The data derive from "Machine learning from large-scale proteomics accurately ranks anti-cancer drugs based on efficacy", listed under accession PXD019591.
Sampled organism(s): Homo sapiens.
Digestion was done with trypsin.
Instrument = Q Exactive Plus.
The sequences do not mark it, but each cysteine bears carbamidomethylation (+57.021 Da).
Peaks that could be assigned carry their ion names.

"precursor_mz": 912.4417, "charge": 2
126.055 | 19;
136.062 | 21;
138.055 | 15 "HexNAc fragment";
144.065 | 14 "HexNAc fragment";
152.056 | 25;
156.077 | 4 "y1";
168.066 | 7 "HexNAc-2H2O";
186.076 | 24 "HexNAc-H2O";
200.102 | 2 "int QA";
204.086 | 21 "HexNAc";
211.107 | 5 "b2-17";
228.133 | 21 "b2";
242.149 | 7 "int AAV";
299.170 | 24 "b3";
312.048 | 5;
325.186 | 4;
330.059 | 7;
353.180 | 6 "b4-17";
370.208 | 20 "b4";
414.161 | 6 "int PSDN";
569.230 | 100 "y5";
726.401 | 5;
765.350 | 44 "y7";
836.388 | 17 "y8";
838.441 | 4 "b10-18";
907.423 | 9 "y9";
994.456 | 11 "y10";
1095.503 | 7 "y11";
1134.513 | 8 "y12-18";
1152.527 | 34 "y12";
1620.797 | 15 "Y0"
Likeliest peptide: VQAAVGTSAAPVPSDNH with O-linked sugar of composition HexNAc1 (+203.079 Da); the site is not settled
Posterior probability: 90%
Alternatives: none
Measured neutral mass: 1822.869 Da